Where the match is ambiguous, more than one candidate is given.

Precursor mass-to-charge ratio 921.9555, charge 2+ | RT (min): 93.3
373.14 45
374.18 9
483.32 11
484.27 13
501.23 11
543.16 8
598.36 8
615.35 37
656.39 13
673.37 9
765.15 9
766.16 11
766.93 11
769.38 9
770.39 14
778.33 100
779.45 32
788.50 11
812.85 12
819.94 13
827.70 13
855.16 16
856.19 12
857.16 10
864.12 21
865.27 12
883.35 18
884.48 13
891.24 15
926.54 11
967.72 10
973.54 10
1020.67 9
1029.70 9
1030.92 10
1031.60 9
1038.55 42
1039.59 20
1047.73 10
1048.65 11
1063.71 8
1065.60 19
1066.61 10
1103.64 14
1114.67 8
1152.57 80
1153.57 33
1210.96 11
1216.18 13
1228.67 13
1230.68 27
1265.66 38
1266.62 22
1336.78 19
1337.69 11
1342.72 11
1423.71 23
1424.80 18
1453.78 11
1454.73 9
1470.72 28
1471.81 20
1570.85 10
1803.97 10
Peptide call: NGTFSALNLFYNQPEK
Confidence: 98%
Not ruled out: none close
Formula: C84H123N21O26; Monoisotopic mass: 1841.8948 Da; Mass error: +0.9 ppm; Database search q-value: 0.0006; From protein: Lipoprotein (mhp336, Q600W8); Protein positions: 69-84; Order taken from the database: N1-T3, L9-F10, P14-K16
Peak assignments: {"y3": 373.14, "y4": 501.23, "y5": 615.35, "y6": 778.33, "y8": 1038.55, "y9": 1152.57, "y10": 1265.66, "y11": 1336.78, "y12": 1423.71, "y13": 1570.85, "b10": 1065.60, "b11": 1228.67, "b12": 1342.72, "b13": 1470.72, "y4-H2O": 483.32, "y4-NH3": 484.27, "y5-NH3": 598.36, "b7-H2O": 673.37, "b13-NH3": 1453.78, "y3 isotope": 374.18, "y6 isotope": 779.45, "y8 isotope": 1039.59, "b10 isotope": 1066.61, "y9 isotope": 1153.57, "y10 isotope": 1266.62, "y11 isotope": 1337.69, "y12 isotope": 1424.80, "b13-NH3 isotope": 1454.73, "b13 isotope": 1471.81}

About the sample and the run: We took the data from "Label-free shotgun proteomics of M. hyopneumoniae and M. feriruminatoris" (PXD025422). Species in the dataset: Mesomycoplasma hyopneumoniae 232 and Mycoplasma feriruminatoris. The sample: strain: 232; material: cells; medium: Hayflick medium without glucose with 0.5% sodium pyruvate; time: 48 h growth. Proteins were digested with trypsin. Spectra were acquired by CID fragmentation; the instrument was LTQ Orbitrap Velos. The fragment scans are low resolution (about ±0.5 m/z).